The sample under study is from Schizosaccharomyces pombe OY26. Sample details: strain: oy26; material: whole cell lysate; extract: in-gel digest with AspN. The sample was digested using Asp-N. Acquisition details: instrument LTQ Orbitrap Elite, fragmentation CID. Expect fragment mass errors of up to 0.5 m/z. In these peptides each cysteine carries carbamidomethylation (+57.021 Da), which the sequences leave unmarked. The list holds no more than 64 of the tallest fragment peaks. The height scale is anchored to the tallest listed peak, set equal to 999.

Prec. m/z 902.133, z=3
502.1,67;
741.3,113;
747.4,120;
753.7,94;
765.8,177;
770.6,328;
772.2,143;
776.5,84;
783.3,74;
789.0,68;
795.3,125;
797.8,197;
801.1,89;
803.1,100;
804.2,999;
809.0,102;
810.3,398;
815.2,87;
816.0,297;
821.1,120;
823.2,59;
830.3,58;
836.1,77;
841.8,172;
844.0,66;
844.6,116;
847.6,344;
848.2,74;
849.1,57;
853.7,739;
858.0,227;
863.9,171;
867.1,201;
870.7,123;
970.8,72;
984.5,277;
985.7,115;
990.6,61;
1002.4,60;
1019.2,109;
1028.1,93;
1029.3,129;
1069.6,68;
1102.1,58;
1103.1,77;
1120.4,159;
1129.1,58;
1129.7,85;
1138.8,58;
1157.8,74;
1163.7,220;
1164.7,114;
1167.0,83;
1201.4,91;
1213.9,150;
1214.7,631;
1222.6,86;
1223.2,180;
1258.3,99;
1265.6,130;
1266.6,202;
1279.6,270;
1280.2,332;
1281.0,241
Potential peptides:
1) DEKEAEAARKKSGRSAPGVSTTSTIQ (confidence 0.90)
Calculated mass: 2703.3787 Da; Backbone bonds with an ion: 11 of 25; Species: Schizosaccharomyces pombe; Precursor neutral mass: 2703.377 Da
Peak labels: [(502.1, "b4"), (789.0, "y16++"), (816.0, "b24+++"), (821.1, "y24+++"), (844.0, "y17-H2O++"), (858.0, "b16++"), (984.5, "b19++"), (990.6, "y10"), (1002.4, "y20++"), (1019.2, "b20-H2O++"), (1028.1, "b20++"), (1069.6, "b21-H2O++"), (1102.1, "y22++"), (1129.1, "b22++"), (1157.8, "y23-H2O++"), (1163.7, "b23-H2O++"), (1167.0, "y23++"), (1223.2, "b24++"), (1279.6, "b25++")]